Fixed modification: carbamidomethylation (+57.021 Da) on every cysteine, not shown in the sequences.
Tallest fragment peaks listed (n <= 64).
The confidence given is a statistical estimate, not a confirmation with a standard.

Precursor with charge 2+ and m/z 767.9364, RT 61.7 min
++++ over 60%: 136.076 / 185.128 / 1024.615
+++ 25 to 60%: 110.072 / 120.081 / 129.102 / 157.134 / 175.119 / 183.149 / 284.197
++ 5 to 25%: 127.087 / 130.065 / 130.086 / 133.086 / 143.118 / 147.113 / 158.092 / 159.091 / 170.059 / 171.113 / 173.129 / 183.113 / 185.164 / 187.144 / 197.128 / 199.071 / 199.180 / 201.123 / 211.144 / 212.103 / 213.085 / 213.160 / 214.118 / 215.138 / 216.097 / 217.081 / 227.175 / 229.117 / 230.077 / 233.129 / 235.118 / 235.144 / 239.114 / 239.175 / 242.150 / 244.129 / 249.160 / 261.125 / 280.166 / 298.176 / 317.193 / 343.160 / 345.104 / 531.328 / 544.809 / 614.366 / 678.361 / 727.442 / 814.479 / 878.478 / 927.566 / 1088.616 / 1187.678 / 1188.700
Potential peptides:
1. LAVYPLSLM(ox)GVSIR 0.99
Modifications: oxidation on M9
Bonds covered: 7 of 13
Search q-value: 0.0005
Residues the ladder does not order: L1-A2, P5-L6, S7-L8, G10-I13
Fragment ions:
185.128 → b2
136.076 → Imm-Y
1024.615 → y10-CH4SO
175.119 → y1
284.197 → b3
157.134 → a2
1088.616 → y10
814.479 → y8-CH4SO
878.478 → y8
1187.678 → y11-CH4SO
927.566 → y9-CH4SO
158.092 → y1-NH3
244.129 → GVS internal
298.176 → PLS internal
531.328 → y5
727.442 → y7-CH4SO
280.166 → PLS-H2O internal
614.366 → y6-CH4SO
544.809 → y10^2
678.361 → y6

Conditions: The protease used was trypsin. Fragmentation: HCD.